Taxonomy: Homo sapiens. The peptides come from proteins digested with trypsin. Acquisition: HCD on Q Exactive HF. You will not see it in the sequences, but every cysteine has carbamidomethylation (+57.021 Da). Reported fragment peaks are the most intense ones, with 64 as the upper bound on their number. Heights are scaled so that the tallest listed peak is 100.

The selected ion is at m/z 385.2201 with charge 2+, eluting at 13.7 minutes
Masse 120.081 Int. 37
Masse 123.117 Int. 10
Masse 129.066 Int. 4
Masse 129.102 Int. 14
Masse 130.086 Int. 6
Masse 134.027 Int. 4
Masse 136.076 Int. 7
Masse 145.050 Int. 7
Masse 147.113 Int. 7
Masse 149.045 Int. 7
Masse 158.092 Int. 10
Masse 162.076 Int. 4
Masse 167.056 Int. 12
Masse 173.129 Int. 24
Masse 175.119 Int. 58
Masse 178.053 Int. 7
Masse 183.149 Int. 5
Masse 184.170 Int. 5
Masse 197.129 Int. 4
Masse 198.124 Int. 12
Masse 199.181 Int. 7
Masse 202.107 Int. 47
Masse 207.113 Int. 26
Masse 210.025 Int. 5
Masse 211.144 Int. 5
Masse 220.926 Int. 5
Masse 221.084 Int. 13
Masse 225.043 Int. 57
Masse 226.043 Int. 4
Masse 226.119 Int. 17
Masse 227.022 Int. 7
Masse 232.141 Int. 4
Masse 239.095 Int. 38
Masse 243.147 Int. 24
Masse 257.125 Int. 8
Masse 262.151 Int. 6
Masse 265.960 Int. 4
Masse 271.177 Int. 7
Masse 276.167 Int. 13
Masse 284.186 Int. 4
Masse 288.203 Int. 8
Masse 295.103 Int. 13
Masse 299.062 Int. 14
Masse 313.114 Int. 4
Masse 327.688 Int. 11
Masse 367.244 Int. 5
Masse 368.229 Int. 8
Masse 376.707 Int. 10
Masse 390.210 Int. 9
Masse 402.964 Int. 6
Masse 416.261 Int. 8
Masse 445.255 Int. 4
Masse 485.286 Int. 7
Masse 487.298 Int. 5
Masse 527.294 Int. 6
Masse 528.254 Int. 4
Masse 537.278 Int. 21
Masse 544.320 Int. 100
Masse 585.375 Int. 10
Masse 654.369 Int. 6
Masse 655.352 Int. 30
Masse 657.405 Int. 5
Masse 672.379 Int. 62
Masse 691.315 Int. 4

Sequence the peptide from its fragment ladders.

Neutral precursor mass: 768.426 Da, from m/z 385.2201 at charge 2+.

y ladder, read from the C-terminal end, beginning with water plus a proton (19.018):
y1 175.119: +156.101 = R
y2 288.203: +113.084 = L/I
y3 416.261: +128.058 = Q
y4 487.298: +71.037 = A
y5 544.320: +57.022 = G
y6 672.379: +128.059 = Q
Remainder from the last y ion to MH+: 97.05 = P

Matched peptide: PQGAQLR. Calculated mass: 768.424 Da. These steps cannot tell L from I.

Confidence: 99%
Fragment ions: y1 (175.119) | y2 (288.203) | y3 (416.261) | y4 (487.298) | y5 (544.320) | y6 (672.379) | b2 (226.119) | y1-NH3 (158.092) | y2-NH3 (271.177) | y5-NH3 (527.294) | y6-NH3 (655.352) | a2 (198.124) | parent-NH3 2+ (376.707) | internal-QGA (257.125)